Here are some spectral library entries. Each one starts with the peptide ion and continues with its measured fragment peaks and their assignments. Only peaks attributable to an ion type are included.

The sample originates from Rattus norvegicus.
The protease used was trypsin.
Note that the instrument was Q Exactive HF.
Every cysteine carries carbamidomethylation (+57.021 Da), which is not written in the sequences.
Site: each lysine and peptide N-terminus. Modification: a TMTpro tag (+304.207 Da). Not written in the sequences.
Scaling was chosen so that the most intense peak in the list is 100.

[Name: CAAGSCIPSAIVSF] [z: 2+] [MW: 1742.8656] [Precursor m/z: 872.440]
mass/charge	Height	ion
1024.487	100	b7
911.403	92	b6
238.118	29	PSA-H2O internal
256.129	28	PSA internal
664.341	28	b4
120.081	27	Imm-F
607.319	26	b3
751.372	23	b5
893.392	21	b6-H2O
369.213	20	IPSA internal
733.362	17	b5-H2O
883.408	17	a6
167.081	17	PS-H2O internal
253.118	11	y2
1279.609	10	b10
536.282	10	b2
185.092	9	PS internal
305.214	9	tag ion
187.108	7	VS internal
465.245	6	b1
166.086	6	y1
468.282	6	PSAIV internal
1208.570	5	b9
1261.599	4	b10-H2O
1251.615	4	a10
159.113	4	VS-CO internal
157.097	4	PS-CO internal
Confidence: confident